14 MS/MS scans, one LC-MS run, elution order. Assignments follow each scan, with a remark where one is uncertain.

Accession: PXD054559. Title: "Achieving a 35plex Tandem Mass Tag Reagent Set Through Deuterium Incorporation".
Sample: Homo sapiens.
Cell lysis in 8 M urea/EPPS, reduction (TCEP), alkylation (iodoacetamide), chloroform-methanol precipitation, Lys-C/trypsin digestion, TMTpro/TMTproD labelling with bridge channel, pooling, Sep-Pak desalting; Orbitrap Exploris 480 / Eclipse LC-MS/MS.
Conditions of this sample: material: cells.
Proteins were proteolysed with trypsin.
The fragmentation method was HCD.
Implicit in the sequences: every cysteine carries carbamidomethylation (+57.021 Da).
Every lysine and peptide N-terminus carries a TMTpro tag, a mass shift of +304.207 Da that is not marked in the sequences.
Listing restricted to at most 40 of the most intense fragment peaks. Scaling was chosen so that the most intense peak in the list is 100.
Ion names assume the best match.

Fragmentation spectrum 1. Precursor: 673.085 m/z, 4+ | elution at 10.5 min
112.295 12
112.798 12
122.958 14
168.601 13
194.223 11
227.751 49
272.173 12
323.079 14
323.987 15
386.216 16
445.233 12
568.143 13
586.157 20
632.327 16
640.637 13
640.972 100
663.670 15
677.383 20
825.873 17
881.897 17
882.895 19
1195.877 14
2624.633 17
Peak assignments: -
Possible identities: unidentified

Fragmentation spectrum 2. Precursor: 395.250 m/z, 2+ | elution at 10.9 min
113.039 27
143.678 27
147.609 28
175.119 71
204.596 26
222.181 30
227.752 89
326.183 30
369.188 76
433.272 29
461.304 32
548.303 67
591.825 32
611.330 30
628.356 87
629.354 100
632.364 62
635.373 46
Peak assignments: -
Possible identities: no peptide assigned

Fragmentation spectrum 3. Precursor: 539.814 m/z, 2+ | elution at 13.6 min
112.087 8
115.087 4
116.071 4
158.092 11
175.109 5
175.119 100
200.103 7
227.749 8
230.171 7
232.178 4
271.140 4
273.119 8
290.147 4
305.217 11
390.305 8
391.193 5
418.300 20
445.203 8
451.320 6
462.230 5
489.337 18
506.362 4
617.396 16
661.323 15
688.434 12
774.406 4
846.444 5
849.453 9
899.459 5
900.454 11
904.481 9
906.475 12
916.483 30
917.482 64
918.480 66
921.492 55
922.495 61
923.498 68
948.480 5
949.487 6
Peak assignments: 175.119 y1, 418.300 b1, 489.337 b2, 617.396 b3, 661.323 y6, 688.434 b4, 305.217 intact tag, 158.092 y1-NH3, 273.119 y2-NH3, 445.203 y4-NH3, 390.305 a1, 112.087 imm R-NH3, 391.193 y3, 462.230 y4, 290.147 y2, 271.140 int(AQA)
Possible identities:
  IAQATDR (confidence 0.95)
Formula: C39[13C]7H80N12[15N]2O15
Protein match: Putative E3 ubiquitin-protein ligase UBR7 (UBR7, Q8N806)
Order taken from the database: none

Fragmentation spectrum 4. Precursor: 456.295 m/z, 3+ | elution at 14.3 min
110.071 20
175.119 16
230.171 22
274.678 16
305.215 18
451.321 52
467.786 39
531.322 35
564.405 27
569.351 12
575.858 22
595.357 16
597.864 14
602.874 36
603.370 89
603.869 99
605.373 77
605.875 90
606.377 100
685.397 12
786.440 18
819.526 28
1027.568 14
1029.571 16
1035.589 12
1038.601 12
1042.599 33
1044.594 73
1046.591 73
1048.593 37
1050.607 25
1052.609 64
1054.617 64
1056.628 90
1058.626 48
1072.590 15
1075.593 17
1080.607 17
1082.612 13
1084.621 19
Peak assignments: 451.321 y1, 531.322 b2-NH3, 819.526 y5, 564.405 y2, 786.440 b5-NH3, 305.215 intact tag, 274.678 b2++, 685.397 b4-NH3
Possible identities:
  SRPGTLK (confidence 0.55)

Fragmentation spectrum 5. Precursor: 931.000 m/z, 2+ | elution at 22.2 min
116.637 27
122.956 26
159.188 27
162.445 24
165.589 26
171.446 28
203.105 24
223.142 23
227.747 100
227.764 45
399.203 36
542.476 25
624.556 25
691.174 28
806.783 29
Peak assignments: -
Possible identities: no reliable match

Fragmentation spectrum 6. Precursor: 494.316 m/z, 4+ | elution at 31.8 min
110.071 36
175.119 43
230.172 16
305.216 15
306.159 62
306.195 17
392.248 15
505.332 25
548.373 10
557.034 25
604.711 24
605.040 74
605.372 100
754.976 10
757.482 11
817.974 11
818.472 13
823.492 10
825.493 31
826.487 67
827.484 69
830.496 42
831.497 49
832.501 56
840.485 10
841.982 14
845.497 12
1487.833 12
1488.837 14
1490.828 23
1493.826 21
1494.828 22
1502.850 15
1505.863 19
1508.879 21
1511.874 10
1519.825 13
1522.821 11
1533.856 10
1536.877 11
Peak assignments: 306.159 y2, 175.119 y1, 557.034 b7+++, 505.332 b2, 392.248 b1, 305.216 intact tag
Possible identities:
  SLIGKKEMR (confidence 0.60)

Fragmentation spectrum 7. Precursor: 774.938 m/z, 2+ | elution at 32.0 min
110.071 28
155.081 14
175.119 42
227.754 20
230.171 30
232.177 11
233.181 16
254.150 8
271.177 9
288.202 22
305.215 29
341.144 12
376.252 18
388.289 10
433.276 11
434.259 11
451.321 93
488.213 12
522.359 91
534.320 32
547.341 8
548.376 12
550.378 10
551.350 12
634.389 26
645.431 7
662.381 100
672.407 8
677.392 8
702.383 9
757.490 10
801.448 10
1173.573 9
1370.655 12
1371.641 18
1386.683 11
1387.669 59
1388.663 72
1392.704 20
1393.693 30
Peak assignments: -
Possible identities: none found

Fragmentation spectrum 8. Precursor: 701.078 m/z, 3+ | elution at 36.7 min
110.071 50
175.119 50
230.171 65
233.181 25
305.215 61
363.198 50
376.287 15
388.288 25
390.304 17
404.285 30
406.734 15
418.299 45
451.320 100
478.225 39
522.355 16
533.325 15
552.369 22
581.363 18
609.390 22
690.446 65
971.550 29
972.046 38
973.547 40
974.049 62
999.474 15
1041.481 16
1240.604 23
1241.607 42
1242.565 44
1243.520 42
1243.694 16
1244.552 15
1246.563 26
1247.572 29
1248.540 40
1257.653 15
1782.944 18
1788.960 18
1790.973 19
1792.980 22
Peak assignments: 451.320 y1, 690.446 y4, 305.215 intact tag, 418.299 b1, 390.304 a1, 522.355 y2
Possible identities:
  LMGEDEKPAAK (confidence 0.70)

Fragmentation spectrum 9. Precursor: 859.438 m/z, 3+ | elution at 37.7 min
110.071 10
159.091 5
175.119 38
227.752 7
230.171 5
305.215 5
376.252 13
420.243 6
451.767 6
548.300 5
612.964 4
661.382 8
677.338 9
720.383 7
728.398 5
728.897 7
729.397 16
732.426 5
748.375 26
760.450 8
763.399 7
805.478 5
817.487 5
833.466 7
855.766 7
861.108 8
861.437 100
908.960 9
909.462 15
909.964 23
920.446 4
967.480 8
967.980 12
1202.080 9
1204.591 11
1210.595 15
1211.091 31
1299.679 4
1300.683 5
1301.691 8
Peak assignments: -
Possible identities: no peptide assigned

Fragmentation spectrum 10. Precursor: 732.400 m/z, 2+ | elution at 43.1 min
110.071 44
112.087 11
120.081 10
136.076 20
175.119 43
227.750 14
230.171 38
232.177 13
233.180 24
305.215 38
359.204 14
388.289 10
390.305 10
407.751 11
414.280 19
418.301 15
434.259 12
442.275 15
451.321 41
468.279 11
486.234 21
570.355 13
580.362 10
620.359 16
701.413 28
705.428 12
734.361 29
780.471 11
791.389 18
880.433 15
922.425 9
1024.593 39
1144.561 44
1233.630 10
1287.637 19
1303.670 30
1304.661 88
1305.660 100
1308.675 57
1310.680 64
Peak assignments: -
Possible identities: unassigned

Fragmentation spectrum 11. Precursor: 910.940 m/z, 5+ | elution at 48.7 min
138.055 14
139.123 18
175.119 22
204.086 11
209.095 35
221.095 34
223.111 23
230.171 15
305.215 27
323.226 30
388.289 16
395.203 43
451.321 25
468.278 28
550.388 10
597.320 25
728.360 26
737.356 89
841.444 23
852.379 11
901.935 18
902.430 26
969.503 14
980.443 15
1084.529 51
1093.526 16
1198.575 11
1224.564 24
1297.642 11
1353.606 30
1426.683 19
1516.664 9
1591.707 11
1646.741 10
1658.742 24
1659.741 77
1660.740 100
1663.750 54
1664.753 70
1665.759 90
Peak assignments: -
Possible identities: unassigned

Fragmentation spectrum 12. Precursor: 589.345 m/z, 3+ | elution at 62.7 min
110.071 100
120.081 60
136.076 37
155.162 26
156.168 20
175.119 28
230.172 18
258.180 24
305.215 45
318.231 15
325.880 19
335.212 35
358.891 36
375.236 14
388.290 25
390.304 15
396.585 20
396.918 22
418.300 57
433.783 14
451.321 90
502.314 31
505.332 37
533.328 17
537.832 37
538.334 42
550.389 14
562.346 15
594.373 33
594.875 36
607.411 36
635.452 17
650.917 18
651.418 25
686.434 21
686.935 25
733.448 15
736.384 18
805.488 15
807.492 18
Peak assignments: -
Possible identities: no reliable match

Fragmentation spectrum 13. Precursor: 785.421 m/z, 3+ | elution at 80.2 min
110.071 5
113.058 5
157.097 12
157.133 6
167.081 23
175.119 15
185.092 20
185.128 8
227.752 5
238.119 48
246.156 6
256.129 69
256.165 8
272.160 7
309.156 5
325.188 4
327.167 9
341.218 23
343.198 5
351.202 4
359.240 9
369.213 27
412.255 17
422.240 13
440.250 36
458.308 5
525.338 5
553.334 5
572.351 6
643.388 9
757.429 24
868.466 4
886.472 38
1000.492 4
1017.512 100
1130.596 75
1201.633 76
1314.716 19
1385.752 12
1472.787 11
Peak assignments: -
Possible identities: no confident match

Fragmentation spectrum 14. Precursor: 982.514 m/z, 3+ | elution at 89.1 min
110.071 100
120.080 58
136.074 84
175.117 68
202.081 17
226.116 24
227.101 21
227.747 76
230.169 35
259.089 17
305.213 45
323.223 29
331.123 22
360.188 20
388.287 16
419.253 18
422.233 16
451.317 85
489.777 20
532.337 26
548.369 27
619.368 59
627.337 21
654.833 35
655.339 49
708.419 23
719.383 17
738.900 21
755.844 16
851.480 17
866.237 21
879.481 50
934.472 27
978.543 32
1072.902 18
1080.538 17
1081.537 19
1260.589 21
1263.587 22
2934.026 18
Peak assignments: -
Possible identities: unknown